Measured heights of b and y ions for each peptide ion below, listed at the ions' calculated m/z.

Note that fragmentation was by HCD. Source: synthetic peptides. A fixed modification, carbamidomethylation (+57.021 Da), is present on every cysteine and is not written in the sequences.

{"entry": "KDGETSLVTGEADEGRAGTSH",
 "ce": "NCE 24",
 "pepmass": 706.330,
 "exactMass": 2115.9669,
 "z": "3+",
 "msms": [[994.943,100.0,"y20²⁺"],[981.456,100.0,"b20²⁺"],[156.077,50.0,"y1"]]}

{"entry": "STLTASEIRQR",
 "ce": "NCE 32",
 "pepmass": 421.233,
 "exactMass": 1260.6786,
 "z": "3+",
 "msms": [[960.522,1.0,"y8"],[859.474,3.0,"y7"],[788.437,3.0,"y6"],[587.831,7.0,"y10²⁺"],[572.363,2.0,"y4"],[537.307,85.0,"y9²⁺"],[480.765,100.0,"y8²⁺"],[430.241,30.0,"y7²⁺"],[394.722,6.0,"y6²⁺"],[351.206,1.0,"y5²⁺"],[303.178,3.0,"y2"],[286.685,13.0,"y4²⁺"],[189.087,13.0,"b2"],[175.119,9.0,"y1"]]}

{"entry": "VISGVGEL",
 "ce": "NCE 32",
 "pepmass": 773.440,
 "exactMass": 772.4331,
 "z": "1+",
 "msms": [[674.372,6.0,"y7"],[642.346,18.0,"b7"],[561.288,33.0,"y6"],[513.303,9.0,"b6"],[474.256,13.0,"y5"],[456.282,26.0,"b5"],[417.234,22.0,"y4"],[357.213,100.0,"b4"],[318.166,47.0,"y3"],[300.192,19.0,"b3"],[261.145,12.0,"y2"],[213.160,64.0,"b2"],[132.102,10.0,"y1"]]}

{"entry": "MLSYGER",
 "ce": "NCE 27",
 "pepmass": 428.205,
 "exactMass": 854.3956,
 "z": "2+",
 "msms": [[724.362,24.0,"y6"],[611.278,100.0,"y5"],[524.246,12.0,"y4"],[361.183,7.0,"y3"],[332.164,3.0,"b3"],[245.132,13.0,"b2"],[175.119,4.0,"y1"]]}

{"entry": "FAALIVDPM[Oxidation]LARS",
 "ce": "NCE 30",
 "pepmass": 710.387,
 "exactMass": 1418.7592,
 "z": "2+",
 "msms": [[1201.661,8.0,"y11"],[1130.624,11.0,"y10"],[1017.540,49.0,"y9"],[904.456,72.0,"y8"],[805.387,36.0,"y7"],[730.413,2.0,"b7"],[690.360,100.0,"y6"],[615.386,3.0,"b6"],[516.318,13.0,"b5"],[446.272,3.0,"y4"],[403.234,52.0,"b4"],[345.684,4.0,"y6²⁺"],[333.188,2.0,"y3"],[290.150,98.0,"b3"],[262.151,3.0,"y2"],[219.113,46.0,"b2"]]}

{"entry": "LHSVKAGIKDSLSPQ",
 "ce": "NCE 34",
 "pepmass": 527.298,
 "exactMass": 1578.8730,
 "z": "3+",
 "msms": [[806.488,3.0,"b8"],[693.404,2.0,"b7"],[668.883,8.0,"b13²⁺"],[665.372,2.0,"y13²⁺"],[636.383,2.0,"b6"],[625.367,2.0,"b12²⁺"],[572.322,2.0,"y11²⁺"],[568.825,5.0,"b11²⁺"],[565.346,1.0,"b5"],[531.277,4.0,"y5"],[525.309,1.0,"b10²⁺"],[444.245,1.0,"y4"],[437.251,4.0,"b4"],[338.182,8.0,"b3"],[331.161,7.0,"y3"],[251.150,57.0,"b2"],[244.129,100.0,"y2"],[147.076,27.0,"y1"]]}

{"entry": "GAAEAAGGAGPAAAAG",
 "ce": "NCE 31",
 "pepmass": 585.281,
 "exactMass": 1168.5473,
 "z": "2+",
 "msms": [[1023.485,31.0,"b14"],[952.448,65.0,"b13"],[881.411,75.0,"b12"],[841.416,5.0,"y12"],[810.374,8.0,"b11"],[770.379,6.0,"y11"],[713.321,29.0,"b10"],[699.342,12.0,"y10"],[656.300,22.0,"b9"],[585.299,100.0,"y8"],[514.262,18.0,"y7"],[471.220,57.0,"b6"],[457.241,16.0,"y6"],[400.183,38.0,"b5"],[329.146,37.0,"b4"],[289.151,8.0,"y4"],[218.114,21.0,"y3"],[200.103,39.0,"b3"],[147.076,97.0,"y2"],[129.066,15.0,"b2"]]}

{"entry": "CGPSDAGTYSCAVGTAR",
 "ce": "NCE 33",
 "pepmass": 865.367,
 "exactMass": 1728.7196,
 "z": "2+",
 "msms": [[1512.675,6.0,"y15"],[1415.622,13.0,"y14"],[1328.590,25.0,"y13"],[1213.563,63.0,"y12"],[1142.526,100.0,"y11"],[1085.504,33.0,"y10"],[984.457,51.0,"y9"],[821.393,52.0,"y8"],[785.352,2.0,"y16²⁺"],[756.841,24.0,"y15²⁺"],[734.361,20.0,"y7"],[588.208,5.0,"b6"],[574.331,12.0,"y6"],[517.171,17.0,"b5"],[503.294,13.0,"y5"],[404.225,41.0,"y4"],[402.144,7.0,"b4"],[347.204,3.0,"y3"],[315.112,13.0,"b3"],[246.156,8.0,"y2"],[218.059,17.0,"b2"],[175.119,13.0,"y1"]]}

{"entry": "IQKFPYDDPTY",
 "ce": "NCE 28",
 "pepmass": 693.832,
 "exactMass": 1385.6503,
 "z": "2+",
 "msms": [[1273.573,16.0,"y10"],[1205.584,10.0,"b10"],[1145.515,100.0,"y9"],[1104.536,6.0,"b9"],[1017.420,41.0,"y8"],[1007.483,56.0,"b8"],[892.456,20.0,"b7"],[870.352,84.0,"y7"],[777.429,11.0,"b6"],[773.299,10.0,"y6"],[637.290,8.0,"y10²⁺"],[614.366,6.0,"b5"],[603.295,11.0,"b10²⁺"],[552.772,5.0,"b9²⁺"],[517.313,98.0,"b4"],[504.245,14.0,"b8²⁺"],[495.209,13.0,"y4"],[380.182,87.0,"y3"],[370.245,26.0,"b3"],[283.129,28.0,"y2"],[242.150,89.0,"b2"],[182.081,67.0,"y1"]]}

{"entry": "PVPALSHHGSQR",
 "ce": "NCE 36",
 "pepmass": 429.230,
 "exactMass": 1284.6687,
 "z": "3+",
 "msms": [[992.502,18.0,"y9"],[921.465,20.0,"y8"],[808.381,59.0,"y7"],[721.349,40.0,"y6"],[584.290,100.0,"y5"],[545.281,27.0,"y10²⁺"],[496.755,27.0,"y9²⁺"],[461.236,20.0,"y8²⁺"],[447.231,83.0,"y4"],[404.694,24.0,"y7²⁺"],[390.210,9.0,"y3"],[361.178,27.0,"y6²⁺"],[303.178,5.0,"y2"],[292.649,25.0,"y5²⁺"],[197.128,25.0,"b2"],[175.119,45.0,"y1"]]}

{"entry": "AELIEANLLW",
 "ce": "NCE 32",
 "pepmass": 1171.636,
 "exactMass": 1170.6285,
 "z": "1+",
 "msms": [[967.546,1.0,"b9"],[854.462,35.0,"b8"],[741.378,23.0,"b7"],[627.335,18.0,"b6"],[556.298,19.0,"b5"],[427.255,36.0,"b4"],[318.181,9.0,"y2"],[314.171,100.0,"b3"],[205.097,4.0,"y1"],[201.087,37.0,"b2"]]}